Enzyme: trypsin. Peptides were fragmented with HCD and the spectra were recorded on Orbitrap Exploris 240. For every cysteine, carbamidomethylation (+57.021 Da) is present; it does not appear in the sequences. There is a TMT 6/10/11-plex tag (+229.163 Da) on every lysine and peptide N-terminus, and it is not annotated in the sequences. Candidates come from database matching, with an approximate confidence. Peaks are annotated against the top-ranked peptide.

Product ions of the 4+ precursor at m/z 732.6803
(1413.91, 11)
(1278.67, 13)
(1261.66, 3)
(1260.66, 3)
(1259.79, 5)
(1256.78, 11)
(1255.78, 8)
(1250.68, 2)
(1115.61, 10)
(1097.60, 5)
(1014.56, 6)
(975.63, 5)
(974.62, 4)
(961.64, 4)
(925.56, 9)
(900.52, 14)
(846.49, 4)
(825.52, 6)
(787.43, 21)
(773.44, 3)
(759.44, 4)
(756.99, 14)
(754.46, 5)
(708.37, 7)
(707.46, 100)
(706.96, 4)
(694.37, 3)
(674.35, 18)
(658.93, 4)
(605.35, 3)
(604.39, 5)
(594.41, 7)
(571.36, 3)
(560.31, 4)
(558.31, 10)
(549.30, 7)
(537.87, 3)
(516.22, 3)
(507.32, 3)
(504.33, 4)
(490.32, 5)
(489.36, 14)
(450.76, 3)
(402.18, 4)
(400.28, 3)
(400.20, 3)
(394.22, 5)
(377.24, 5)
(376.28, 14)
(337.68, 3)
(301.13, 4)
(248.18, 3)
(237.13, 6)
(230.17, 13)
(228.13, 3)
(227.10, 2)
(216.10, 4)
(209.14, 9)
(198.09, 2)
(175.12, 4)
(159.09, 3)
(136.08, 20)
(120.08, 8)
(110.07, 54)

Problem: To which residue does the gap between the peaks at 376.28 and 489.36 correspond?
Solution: The match is leucine or isoleucine (L/I): gap 113.08, residue mass 113.08.

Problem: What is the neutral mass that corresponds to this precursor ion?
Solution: 2926.692 Da [(m/z − 1.00728) × 4].

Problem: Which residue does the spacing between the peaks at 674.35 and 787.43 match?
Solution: The gap is 113.08, which matches leucine or isoleucine (L/I), residue mass 113.08.

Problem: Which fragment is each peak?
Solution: 110.07 -> Imm-H, 136.08 -> Imm-Y, 198.09 -> int(NT-H2O), 209.14 -> int(HV-CO), 216.10 -> int(NT), 227.10 -> int(PE), 228.13 -> int(NL), 230.17 -> whole tag, 237.13 -> int(HV), 301.13 -> int(YH), 376.28 -> y(1)+, 400.20 -> int(YHV), 400.28 -> b(2)+, 402.18 -> int(TYH), 489.36 -> y(2)+, 516.22 -> int(NTYH), 537.87 -> y(5)++, 560.31 -> b(3)+, 594.41 -> y(6)++, 604.39 -> y(3)+, 658.93 -> y(7)++, 674.35 -> b(4)+, 707.46 -> y(8)++, 708.37 -> b(10)++, 756.99 -> y(9)++, 759.44 -> a(5)+, 787.43 -> b(5)+, 825.52 -> y(10)++, 900.52 -> b(6)+, 925.56 -> int(PELIKD), 961.64 -> y(4)+, 1014.56 -> b(7)+, 1097.60 -> b(8)-H2O+, 1115.61 -> b(8)+, 1250.68 -> a(9)+, 1260.66 -> b(9)-H2O+, 1261.66 -> b(9)-H2O+ iso1, 1278.67 -> b(9)+, 1413.91 -> y(8)+

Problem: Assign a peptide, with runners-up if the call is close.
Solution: GICNLLNTYHVPELIKDIK
Certainty: 99%